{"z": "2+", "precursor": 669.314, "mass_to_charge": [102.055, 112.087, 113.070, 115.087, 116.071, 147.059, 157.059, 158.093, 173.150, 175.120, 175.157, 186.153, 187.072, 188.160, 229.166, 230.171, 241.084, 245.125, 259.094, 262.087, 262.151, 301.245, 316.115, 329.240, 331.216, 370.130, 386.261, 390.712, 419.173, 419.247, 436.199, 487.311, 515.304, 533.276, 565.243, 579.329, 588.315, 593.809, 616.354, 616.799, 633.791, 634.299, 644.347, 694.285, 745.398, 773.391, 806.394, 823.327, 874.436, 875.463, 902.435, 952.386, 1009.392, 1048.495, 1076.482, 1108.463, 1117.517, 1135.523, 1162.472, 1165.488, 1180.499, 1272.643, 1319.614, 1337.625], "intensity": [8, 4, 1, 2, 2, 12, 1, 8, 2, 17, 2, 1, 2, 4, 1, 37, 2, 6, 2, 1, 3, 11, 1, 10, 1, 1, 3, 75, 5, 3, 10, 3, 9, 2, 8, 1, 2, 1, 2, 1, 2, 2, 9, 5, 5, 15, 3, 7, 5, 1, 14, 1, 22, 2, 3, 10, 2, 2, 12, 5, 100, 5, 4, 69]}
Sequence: [TMT6plex]-VGEEEEC[Propionamide]SR (near certain)
PTMs: a TMT 6/10/11-plex tag on the N-terminus and propionamide on C7
Formula: C50[13C]4H89N14[15N]O22S
Theoretical neutral mass: 1336.6132 Da
Intensity explained: 52%
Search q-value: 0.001
Protein: Myosin-14 (Myh14, Q6URW6)
Protein's organism: Mus musculus
Precursor neutral mass: 1336.613 Da
Residues whose order the peaks leave open: none
Labelled peaks: 175.120 [y1]; 262.151 [y2]; 436.199 [y3]; 565.243 [y4]; 694.285 [y5]; 823.327 [y6]; 1009.392 [y8]; 329.240 [b1]; 386.261 [b2]; 515.304 [b3]; 644.347 [b4]; 773.391 [b5]; 902.435 [b6]; 1076.482 [b7]; 158.093 [y1-NH3]; 245.125 [y2-NH3]; 419.173 [y3-NH3]; 301.245 [a1]; 487.311 [a3]; 616.354 [a4]; 745.398 [a5]; 874.436 [a6]; 1337.625 [precursor]; 316.115 [GEE internal]; 102.055 [Imm-E]; 112.087 [Imm-R-NH3]; 230.171 [whole tag]

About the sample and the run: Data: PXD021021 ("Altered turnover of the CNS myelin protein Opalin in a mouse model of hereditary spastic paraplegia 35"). The sample derives from Mus musculus. The protease used was trypsin. Acquisition instrument: LTQ Orbitrap Velos. Processing: isotope clusters collapsed and converted to charge 1; other peaks left as measured.